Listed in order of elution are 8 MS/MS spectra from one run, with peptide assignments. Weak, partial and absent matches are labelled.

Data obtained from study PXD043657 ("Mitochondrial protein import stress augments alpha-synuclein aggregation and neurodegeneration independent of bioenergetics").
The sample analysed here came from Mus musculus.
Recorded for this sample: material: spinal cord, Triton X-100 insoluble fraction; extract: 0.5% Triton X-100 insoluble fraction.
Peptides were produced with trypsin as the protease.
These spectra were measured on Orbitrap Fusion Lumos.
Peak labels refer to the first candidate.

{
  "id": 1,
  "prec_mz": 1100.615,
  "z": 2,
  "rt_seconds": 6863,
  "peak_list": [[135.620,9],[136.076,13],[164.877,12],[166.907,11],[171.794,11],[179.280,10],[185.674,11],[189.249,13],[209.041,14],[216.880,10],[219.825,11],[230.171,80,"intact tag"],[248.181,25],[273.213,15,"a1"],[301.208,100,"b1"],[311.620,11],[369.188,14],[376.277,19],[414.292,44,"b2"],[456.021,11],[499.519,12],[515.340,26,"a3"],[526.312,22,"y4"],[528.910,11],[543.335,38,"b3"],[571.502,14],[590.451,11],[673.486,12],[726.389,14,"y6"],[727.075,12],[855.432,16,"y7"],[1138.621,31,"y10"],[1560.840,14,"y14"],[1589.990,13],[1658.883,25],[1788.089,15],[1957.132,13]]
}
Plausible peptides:
1) (tmt)-AIEPPPLDAVIEAEHTLR: 0.90
Chemical formula: C96[13C]4H163N24[15N]O30; Cleavages seen: 8 of 17; Organism: Mus musculus

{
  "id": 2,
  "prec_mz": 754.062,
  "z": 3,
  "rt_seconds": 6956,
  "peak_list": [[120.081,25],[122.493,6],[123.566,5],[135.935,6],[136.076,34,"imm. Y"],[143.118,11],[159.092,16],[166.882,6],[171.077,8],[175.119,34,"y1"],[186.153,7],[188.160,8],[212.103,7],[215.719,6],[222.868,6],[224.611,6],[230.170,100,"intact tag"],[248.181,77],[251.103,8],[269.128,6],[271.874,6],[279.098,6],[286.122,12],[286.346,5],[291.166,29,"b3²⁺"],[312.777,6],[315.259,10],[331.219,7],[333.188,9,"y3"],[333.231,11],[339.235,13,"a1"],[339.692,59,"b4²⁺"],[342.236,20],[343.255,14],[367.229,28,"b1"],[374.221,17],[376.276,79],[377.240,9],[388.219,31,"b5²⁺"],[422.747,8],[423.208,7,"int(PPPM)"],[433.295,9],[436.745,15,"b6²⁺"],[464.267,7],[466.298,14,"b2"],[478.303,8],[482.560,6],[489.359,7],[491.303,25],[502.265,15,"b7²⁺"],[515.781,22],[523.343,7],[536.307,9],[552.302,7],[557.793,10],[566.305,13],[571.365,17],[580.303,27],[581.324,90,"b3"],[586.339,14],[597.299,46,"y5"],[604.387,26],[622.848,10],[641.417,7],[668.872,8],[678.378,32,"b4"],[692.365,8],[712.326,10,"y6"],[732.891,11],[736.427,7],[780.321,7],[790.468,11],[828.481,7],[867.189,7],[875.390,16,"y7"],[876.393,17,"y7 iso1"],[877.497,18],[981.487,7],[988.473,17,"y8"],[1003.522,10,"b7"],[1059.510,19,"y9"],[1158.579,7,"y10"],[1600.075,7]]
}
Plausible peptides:
1) (tmt)-HVDPPPMVVALYDYTASR: 0.99
Chemical formula: C100[13C]4H159N24[15N]O29S; Cleavages seen: 15 of 17; Organism: Mus musculus

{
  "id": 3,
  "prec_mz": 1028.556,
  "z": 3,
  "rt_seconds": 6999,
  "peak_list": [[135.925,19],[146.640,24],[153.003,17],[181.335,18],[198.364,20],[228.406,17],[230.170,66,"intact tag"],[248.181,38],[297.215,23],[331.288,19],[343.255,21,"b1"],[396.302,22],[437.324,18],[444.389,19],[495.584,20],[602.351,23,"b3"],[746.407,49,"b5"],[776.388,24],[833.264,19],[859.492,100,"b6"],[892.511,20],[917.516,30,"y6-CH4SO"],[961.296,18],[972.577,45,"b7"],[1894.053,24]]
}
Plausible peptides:
1) (tmt)-IVC(cam)SGLLQASSSNLISGSVM(ox)SIEEK(tmt): 0.60

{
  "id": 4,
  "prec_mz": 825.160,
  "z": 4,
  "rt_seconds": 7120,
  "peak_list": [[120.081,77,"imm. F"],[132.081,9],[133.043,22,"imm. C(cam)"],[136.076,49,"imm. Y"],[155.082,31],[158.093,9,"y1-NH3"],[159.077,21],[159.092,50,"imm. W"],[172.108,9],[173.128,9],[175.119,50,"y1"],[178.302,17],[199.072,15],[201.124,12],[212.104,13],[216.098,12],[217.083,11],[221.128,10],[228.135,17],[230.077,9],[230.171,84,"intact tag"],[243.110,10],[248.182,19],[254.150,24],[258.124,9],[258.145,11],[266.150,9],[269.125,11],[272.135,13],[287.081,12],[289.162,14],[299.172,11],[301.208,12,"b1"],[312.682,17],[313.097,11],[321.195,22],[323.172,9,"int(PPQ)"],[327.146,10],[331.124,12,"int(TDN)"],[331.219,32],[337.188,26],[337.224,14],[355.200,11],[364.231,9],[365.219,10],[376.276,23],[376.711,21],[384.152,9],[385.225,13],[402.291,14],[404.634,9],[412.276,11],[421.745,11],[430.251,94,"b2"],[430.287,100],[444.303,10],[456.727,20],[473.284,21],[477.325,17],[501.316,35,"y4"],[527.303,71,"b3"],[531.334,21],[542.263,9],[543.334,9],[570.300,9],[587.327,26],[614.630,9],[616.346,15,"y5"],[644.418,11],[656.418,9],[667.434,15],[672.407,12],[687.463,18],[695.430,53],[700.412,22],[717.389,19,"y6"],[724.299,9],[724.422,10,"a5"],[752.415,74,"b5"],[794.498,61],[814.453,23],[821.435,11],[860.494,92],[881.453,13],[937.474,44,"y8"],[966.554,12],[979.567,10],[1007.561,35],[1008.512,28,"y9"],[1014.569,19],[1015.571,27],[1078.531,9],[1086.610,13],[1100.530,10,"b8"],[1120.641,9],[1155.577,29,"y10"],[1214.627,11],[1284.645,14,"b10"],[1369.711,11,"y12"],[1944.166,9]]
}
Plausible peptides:
1) (tmt)-AEPPQC(cam)TSLAWSADGQTLFAGYTDNLVR: 0.99
Chemical formula: C142[13C]4H222N37[15N]O47S; Cleavages seen: 14 of 27; Organism: Mus musculus
Likely also present: (tmt)-TVPPAVPGVTFLSGGQSEEEASLNLNAINR, 4+, precursor 824.94. Ions: y2 289.162, b2 430.287, y4 473.284, y5 587.327, b5 695.430, y6 700.412, b6 794.498, y7 814.453, y9 1014.569

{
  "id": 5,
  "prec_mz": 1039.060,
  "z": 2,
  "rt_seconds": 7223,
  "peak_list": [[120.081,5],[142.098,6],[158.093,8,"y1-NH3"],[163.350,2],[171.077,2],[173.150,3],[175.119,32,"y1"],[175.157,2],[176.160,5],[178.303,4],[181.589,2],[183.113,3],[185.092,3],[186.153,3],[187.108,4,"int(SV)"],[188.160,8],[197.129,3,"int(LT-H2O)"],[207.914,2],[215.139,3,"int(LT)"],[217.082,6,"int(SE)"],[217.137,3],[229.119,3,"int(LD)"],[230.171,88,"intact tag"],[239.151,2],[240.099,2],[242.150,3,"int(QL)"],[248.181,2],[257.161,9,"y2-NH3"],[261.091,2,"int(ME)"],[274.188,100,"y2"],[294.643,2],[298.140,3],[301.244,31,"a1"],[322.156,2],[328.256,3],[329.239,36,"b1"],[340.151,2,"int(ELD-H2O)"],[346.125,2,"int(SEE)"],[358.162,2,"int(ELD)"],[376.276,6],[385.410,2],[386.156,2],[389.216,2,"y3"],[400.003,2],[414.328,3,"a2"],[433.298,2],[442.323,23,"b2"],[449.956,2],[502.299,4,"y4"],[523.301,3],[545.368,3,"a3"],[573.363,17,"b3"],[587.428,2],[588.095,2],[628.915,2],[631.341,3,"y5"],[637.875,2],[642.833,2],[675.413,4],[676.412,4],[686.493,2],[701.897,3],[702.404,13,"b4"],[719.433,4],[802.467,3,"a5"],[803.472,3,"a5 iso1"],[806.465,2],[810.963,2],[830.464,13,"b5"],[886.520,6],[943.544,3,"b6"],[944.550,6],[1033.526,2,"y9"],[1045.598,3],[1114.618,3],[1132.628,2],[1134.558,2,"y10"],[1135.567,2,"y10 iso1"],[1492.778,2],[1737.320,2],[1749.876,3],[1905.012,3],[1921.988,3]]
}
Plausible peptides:
1) (tmt)-VLMEQLTSVSEELDVR: 0.99
Chemical formula: C86[13C]4H154N21[15N]O31S; Cleavages seen: 12 of 15; Organism: Mus musculus

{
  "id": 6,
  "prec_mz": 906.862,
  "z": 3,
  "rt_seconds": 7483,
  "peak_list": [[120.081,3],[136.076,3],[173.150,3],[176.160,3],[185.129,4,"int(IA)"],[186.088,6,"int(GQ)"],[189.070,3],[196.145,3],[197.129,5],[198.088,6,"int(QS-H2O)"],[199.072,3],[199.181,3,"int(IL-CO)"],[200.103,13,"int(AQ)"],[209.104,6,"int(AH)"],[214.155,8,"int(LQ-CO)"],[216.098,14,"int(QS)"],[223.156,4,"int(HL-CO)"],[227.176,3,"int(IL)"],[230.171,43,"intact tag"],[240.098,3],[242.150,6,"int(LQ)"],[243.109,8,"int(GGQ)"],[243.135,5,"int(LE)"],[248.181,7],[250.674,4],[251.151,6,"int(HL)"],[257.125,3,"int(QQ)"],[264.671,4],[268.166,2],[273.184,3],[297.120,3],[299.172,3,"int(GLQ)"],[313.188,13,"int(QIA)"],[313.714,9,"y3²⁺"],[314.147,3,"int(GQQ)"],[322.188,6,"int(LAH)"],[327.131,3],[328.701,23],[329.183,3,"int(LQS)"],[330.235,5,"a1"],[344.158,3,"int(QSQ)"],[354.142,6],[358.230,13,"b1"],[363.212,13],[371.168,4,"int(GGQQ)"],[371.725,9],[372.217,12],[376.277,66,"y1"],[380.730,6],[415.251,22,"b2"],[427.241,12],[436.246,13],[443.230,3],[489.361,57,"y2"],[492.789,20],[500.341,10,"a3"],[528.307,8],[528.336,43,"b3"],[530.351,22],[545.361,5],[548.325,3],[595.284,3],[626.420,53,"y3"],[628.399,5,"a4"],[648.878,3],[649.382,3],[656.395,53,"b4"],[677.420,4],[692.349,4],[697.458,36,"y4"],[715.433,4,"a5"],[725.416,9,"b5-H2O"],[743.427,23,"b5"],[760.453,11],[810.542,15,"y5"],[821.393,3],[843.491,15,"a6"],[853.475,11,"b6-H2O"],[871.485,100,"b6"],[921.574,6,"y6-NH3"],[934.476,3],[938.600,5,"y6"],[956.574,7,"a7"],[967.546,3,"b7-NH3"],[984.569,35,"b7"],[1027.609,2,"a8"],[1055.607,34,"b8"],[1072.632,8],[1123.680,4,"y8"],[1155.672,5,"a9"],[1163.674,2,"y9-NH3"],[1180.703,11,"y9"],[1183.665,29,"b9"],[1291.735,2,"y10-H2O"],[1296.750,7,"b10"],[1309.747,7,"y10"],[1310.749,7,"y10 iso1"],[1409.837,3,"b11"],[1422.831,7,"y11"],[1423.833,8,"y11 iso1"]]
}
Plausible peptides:
1) (tmt)-QGLQSQIAQILEGGQQLAHLK(tmt): 0.99
Chemical formula: C114[13C]8H206N32[15N]2O35; Cleavages seen: 19 of 20; Organism: Mus musculus

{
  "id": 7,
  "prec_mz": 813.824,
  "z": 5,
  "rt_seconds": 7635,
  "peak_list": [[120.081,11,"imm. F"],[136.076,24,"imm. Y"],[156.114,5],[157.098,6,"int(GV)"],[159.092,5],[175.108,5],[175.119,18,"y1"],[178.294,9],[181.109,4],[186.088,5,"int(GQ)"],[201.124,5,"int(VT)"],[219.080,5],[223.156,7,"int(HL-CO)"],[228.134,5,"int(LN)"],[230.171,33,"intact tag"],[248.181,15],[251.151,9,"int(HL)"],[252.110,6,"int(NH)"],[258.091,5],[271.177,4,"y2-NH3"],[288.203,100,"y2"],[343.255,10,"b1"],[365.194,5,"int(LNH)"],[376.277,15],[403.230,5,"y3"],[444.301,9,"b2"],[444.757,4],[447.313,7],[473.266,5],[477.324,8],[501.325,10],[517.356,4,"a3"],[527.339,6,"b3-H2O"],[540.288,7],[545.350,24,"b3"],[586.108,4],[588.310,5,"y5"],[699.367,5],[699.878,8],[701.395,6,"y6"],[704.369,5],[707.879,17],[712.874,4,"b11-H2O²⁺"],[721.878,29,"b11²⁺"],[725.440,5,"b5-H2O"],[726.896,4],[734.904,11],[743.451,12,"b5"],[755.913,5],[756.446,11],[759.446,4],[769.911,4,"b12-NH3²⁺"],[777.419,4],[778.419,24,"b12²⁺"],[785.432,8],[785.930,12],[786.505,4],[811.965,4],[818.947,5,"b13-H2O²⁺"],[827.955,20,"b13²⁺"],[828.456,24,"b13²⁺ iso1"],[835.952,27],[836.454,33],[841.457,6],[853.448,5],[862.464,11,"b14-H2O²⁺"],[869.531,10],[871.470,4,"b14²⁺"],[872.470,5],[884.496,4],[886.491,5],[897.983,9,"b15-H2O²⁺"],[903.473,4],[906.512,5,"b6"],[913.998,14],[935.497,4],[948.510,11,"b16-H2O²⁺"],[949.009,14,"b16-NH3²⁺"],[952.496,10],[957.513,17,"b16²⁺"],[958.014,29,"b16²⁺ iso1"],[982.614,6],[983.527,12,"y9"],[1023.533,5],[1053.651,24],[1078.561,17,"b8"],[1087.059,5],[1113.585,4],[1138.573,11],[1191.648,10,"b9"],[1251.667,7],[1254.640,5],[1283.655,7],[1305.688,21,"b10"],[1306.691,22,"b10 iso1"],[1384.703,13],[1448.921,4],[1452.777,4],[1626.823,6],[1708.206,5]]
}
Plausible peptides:
1) (tmt)-LTTPTYGDLNHLVSATM(ox)SGVTTC(cam)LRFPGQLNADLR: 0.99
Chemical formula: C173[13C]4H287N48[15N]O56S2; Cleavages seen: 19 of 34

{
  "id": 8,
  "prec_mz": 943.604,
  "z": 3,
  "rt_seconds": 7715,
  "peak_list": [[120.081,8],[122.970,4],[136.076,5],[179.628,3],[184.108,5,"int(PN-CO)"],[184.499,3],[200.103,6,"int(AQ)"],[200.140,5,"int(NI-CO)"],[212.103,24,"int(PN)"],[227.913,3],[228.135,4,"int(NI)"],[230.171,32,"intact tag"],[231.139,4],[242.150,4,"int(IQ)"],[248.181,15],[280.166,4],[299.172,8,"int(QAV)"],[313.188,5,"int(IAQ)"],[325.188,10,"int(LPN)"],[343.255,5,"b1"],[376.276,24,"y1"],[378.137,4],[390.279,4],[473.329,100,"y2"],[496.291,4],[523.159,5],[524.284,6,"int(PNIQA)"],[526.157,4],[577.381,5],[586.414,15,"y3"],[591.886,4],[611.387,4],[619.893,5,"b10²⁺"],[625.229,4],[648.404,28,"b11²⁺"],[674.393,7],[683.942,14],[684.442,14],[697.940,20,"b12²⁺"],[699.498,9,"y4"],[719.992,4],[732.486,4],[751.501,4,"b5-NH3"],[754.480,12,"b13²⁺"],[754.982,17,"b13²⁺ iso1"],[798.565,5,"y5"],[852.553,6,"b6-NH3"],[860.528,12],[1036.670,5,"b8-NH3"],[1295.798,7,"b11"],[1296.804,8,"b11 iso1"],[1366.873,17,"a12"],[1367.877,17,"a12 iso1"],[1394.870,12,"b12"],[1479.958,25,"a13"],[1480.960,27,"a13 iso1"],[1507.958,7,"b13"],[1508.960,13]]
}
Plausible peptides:
1) (tmt)-LLGRVTIAQGGVLPNIQAVLLPK(tmt): 0.90
Chemical formula: C125[13C]8H232N32[15N]2O32; Cleavages seen: 10 of 22